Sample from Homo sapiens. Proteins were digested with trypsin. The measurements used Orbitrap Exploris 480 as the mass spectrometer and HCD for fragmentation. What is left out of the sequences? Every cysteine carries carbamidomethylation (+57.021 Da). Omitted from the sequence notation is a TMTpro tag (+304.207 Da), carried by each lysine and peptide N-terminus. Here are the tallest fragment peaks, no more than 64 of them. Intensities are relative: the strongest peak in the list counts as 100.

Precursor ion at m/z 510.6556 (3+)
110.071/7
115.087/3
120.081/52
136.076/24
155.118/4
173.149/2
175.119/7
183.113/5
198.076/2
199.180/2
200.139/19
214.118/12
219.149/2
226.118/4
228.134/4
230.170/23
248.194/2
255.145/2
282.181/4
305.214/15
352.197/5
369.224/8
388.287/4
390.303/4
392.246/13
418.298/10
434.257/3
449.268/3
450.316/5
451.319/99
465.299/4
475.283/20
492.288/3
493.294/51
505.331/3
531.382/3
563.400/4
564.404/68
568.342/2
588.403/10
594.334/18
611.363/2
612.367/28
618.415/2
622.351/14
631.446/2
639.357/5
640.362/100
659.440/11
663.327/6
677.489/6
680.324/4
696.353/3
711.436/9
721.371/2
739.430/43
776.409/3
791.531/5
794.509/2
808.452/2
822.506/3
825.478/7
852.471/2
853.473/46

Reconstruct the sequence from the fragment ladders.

The precursor has m/z 510.6556 and charge 3+, which gives a neutral mass of 1528.945 Da.

Stepping through the y ions from the C-terminus, beginning from water plus a proton (19.018):
y1 451.319: +432.301 = K(+304.21)
y2 564.404: +113.085 = L/I
y3 677.489: +113.085 = L/I
y4 791.531: +114.042 = N
The gap from the last y ion to the whole peptide (MH+) is 738.42, which corresponds to a stretch that the mass alone does not identify

b series | from N-terminus | start H+ (1.007):
b1 392.246: +391.239 = S with the terminal +304.21
b2 493.294: +101.048 = T
b3 640.362: +147.068 = F
b4 739.430: +99.068 = V
b5 853.473: +114.043 = N
Delta mass, final b ion to full peptide (MH+ minus water): 658.47 = a stretch that the mass alone does not identify

This spectrum was matched to STFVNILK, which has a computed mass of 1528.947 Da. Note that the steps do not separate L from I.

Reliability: 0.99
Ion assignments: b3 640.362, y1 451.319, y2 564.404, F immonium 120.081, b2 493.294, b5 853.473, b4 739.430, a3 612.367, b2-H2O 475.283, int NI-CO 200.139, tag ion 305.214, b3-H2O 622.351, b1 392.246, int VN 214.118, a4 711.436, a5 825.478, y3 677.489, y4 791.531, a2 465.299, int NI 228.134